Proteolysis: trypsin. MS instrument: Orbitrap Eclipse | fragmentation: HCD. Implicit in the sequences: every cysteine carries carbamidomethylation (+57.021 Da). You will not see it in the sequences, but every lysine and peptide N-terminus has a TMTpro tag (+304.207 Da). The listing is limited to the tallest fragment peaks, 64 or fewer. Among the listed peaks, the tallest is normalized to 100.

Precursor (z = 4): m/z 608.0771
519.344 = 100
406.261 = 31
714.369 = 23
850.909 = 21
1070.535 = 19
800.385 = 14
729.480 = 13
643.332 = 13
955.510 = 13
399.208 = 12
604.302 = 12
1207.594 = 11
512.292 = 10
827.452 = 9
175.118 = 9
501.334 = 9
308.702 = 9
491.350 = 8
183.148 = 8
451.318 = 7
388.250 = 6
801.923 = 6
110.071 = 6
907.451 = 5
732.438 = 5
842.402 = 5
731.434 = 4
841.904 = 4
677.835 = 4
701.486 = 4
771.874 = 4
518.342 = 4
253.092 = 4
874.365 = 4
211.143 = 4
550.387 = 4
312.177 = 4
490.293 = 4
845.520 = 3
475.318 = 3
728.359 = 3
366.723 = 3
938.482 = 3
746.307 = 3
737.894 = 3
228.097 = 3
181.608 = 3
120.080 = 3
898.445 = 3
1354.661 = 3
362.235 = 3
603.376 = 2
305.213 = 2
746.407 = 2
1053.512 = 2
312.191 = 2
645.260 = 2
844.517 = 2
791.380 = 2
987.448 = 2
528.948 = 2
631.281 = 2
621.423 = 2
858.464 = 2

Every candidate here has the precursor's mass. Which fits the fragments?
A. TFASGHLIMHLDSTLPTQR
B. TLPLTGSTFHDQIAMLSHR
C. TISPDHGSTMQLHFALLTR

B, which is TLPLTGSTFHDQIAMLSHR. b and y ions matched to peaks: 2 for A, 24 for B and 6 for C.

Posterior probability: 0.99
Assignments: 519.344 -> b(2), 406.261 -> b(1), 714.369 -> y(6), 850.909 -> y(15)^2, 1070.535 -> y(9), 800.385 -> y(14)^2, 729.480 -> b(4), 643.332 -> y(5), 955.510 -> y(8), 399.208 -> y(3), 604.302 -> y(10)^2, 1207.594 -> y(10), 512.292 -> y(4), 827.452 -> y(7), 175.118 -> y(1), 501.334 -> b(2)-H2O, 491.350 -> a(2), 183.148 -> LP-CO internal, 801.923 -> b(12)^2, 110.071 -> imm H, 907.451 -> y(16)^2, 842.402 -> y(15)-NH3^2, 841.904 -> y(15)-H2O^2, 677.835 -> y(11)^2, 701.486 -> a(4), 771.874 -> y(13)^2, 253.092 -> HD internal, 211.143 -> LP internal, 312.177 -> y(2), 728.359 -> y(12)^2, 938.482 -> y(8)-NH3, 737.894 -> b(11)^2, 120.080 -> imm F, 898.445 -> y(16)-H2O^2, 1354.661 -> y(11), 305.213 -> intact tag, 1053.512 -> y(9)-NH3, 312.191 -> PLT internal, 791.380 -> y(14)-H2O^2, 858.464 -> b(13)^2